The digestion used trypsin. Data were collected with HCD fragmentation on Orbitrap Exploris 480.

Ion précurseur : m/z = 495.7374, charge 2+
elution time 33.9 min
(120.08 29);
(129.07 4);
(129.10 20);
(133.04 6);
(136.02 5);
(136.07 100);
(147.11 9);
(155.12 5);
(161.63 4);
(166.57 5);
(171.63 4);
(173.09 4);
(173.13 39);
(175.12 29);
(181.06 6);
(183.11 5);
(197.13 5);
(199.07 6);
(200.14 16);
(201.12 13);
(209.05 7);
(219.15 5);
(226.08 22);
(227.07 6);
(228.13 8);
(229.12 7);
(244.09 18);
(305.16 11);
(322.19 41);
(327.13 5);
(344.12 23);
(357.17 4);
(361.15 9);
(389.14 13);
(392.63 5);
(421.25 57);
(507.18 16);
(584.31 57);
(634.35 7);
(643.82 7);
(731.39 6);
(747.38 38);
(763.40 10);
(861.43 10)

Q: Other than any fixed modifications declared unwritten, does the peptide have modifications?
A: No, none to report.

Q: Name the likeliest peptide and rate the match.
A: ENYYVFR
Assignment confidence: 99%

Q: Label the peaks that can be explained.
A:
175.12,y1
322.19,y2
421.25,y3
584.31,y4
747.38,y5
861.43,y6
244.09,b2
305.16,y2-17
226.08,b2-18
227.07,b2-17
389.14,b3-18
327.13,int. YY
120.08,immonium F
136.07,immonium Y